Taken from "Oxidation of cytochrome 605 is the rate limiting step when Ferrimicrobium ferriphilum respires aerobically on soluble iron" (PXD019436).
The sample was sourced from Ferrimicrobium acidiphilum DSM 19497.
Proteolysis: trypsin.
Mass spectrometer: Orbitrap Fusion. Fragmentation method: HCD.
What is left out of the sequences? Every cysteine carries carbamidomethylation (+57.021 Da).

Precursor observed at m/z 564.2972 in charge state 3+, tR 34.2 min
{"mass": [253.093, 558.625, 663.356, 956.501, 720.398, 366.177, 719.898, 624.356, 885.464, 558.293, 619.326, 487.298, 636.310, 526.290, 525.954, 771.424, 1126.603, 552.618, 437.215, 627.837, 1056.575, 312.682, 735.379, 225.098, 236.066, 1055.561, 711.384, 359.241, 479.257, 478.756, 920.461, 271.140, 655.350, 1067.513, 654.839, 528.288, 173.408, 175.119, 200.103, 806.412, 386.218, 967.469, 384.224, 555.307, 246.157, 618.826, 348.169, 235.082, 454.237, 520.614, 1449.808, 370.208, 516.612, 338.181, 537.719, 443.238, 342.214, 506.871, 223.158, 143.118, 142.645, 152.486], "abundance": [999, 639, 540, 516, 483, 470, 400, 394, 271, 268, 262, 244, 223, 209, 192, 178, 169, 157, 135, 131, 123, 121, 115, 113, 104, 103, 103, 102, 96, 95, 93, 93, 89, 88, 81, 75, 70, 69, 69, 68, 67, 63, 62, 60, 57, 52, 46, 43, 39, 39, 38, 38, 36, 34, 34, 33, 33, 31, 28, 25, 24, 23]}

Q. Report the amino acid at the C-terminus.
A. It is arginine (R).

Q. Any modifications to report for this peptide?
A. Nope.

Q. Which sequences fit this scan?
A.
1. DHLAQAVANFHQLAR	0.99

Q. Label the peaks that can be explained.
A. 175.119: y1, 246.157: y2, 359.241: y3, 487.298: y4, 624.356: y5, 312.682: y5++, 771.424: y6, 386.218: y6++, 885.464: y7, 443.238: y7++, 956.501: y8, 478.756: y8++, 1055.561: y9, 528.288: y9++, 1126.603: y10, 627.837: y11++, 663.356: y12++, 719.898: y13++, 525.954: y14+++, 253.093: b2, 366.177: b3, 437.215: b4, 636.310: b6, 735.379: b7, 806.412: b8, 920.461: b9, 1067.513: b10, 342.214: y3-NH3, 619.326: y11-NH3++, 654.839: y12-NH3++, 711.384: y13-NH3++, 235.082: b2-H2O, 348.169: b3-H2O, 225.098: a2, 338.181: a3, 558.293: prec-H2O+++, 558.625: prec-NH3+++, 200.103: int. AQ, 271.140: int. AQA, 370.208: int. AQAV, 384.224: int. LAQA, 479.257: y8++ isotope, 526.290: y14+++ isotope, 720.398: y13++ isotope